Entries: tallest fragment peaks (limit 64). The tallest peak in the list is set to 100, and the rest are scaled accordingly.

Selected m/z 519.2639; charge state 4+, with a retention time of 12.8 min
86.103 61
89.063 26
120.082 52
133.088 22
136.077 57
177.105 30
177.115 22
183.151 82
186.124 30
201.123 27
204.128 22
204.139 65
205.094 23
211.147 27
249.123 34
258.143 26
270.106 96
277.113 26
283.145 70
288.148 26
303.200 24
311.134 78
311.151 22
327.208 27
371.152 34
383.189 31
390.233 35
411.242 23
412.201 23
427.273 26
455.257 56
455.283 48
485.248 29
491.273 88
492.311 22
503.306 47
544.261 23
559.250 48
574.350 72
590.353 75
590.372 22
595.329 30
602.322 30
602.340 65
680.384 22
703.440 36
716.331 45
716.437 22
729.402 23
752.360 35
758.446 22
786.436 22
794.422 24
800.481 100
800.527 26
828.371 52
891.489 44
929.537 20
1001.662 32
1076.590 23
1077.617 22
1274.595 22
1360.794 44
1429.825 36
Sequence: FYFTPGDLGFEPIVTSVGK (confidence 99%)
Modified residues: none
Molecular formula: C100H144N20O28
Calculated mass: 2073.0459 Da
Mass error: -9.3 ppm
Bonds covered: 11 of 18
Fragment ions: 800.481 y8 | 270.106 internal PGD | 491.273 y5 | 311.134 b2 | 590.353 y6 | 283.145 a2 | 136.077 imm. Y | 120.082 imm. F | 828.371 b7 | 559.250 b4 | 703.440 y7 | 390.233 y4 | 371.152 internal TPGD | 383.189 internal PGDL | 186.124 y2-H2O | 303.200 y3 | 1076.590 y10 | 1274.595 b11 | 929.537 y9

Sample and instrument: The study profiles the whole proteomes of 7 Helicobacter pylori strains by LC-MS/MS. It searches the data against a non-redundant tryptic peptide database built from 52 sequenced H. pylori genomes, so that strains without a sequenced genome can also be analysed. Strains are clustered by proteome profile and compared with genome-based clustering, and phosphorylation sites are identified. Enzyme used for proteolysis: trypsin.